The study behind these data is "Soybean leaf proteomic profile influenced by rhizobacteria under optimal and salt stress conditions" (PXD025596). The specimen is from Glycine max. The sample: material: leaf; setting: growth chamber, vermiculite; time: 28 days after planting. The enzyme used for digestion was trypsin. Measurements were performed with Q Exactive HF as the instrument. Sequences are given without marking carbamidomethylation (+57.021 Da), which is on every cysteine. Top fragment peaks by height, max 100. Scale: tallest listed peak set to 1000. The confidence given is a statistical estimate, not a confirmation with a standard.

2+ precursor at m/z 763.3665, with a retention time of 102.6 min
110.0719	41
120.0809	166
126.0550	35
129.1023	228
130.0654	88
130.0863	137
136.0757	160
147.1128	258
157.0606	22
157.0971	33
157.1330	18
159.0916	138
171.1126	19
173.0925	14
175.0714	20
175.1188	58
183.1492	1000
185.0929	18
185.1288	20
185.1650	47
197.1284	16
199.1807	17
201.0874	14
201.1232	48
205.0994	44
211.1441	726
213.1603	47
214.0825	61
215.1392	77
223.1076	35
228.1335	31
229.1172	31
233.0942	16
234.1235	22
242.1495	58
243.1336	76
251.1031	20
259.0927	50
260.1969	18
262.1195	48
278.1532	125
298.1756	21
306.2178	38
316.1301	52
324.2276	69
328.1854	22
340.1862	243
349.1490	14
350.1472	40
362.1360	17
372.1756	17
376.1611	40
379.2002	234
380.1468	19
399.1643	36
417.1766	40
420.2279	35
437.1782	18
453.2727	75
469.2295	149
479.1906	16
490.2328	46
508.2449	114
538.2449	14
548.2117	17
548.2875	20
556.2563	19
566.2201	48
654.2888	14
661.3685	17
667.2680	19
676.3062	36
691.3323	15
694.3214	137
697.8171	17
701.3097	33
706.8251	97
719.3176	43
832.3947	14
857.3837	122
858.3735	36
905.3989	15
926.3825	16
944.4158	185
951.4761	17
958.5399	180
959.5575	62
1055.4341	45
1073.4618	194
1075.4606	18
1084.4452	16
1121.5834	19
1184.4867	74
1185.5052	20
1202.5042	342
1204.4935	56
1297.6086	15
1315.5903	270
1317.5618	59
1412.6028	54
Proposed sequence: LPLEESYWETMK
Estimated probability: 0.99
Formula: C70H104N14O22S
Calculated mass: 1524.7170 Da
Backbone bonds with an ion: 11 of 11
Measured neutral mass: 1524.718 Da
Stretches of unproven order: none
Fragment matches:
129.1023  y(1)-H2O
130.0863  y(1)-NH3
136.0757  imm Y
147.1128  y(1)
159.0916  imm W
183.1492  a(2)
205.0994  int TM-CO
211.1441  b(2)
215.1392  int LE-CO
223.1076  int SY-CO
233.0942  int TM
243.1336  int LE
251.1031  int SY
259.0927  int EE
278.1532  y(2)
306.2178  b(3)-H2O
316.1301  int WE
324.2276  b(3)
340.1862  int PLE
350.1472  int YW
362.1360  int ETM
372.1756  int LEE
379.2002  y(3)
380.1468  int ESY
399.1643  int WET-H2O
417.1766  int WET
453.2727  b(4)
469.2295  int PLEE
479.1906  int YWE
490.2328  y(4)-H2O
508.2449  y(4)
566.2201  int ESYW
676.3062  y(5)-H2O
694.3214  y(5)
697.8171  y(11)-H2O^2+
706.8251  y(11)^2+
857.3837  y(6)
944.4158  y(7)
1073.4618  y(8)
1184.4867  y(9)-H2O
1202.5042  y(9)
1315.5903  y(10)